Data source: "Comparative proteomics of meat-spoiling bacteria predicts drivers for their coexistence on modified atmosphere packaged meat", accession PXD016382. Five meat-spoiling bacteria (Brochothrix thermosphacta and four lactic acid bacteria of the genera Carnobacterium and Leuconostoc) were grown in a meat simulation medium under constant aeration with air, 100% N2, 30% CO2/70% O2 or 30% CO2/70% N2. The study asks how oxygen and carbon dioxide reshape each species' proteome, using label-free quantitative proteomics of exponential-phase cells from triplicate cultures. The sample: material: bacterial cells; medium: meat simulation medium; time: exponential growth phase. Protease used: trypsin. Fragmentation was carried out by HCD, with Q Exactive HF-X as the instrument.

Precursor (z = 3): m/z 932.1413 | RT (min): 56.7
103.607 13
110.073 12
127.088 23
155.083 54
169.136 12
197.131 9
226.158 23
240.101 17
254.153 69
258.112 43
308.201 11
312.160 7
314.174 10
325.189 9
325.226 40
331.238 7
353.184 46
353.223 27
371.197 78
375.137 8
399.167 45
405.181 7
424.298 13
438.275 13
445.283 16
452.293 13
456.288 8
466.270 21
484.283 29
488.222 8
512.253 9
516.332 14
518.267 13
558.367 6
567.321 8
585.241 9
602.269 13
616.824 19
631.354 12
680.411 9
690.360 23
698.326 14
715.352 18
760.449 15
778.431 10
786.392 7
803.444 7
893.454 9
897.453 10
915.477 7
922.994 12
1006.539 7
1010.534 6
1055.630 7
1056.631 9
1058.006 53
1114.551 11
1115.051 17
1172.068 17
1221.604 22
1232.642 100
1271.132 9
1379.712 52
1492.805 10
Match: GPVVVDIPVDYSHNYELGSQLIHGEG
How sure: 90%
Mods: none
Chemical formula: C125H188N32O41
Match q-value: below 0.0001
Explained peaks:
b3 254.15
b2 155.08
y19^2 1058.01
y4 399.17
a4 325.23
b4 353.22
a2 127.09
a3 226.16
y22^2 1221.60
y21^2 1172.07
y20^2 13C 1115.05
b5 452.29
a5 424.30
imm H 110.07
y20^2 1114.55
y9 897.45
VVD internal 314.17
y23^2 1271.13
b7 680.41
y5 512.25
b6 567.32
PVD internal 312.16
y10 1010.53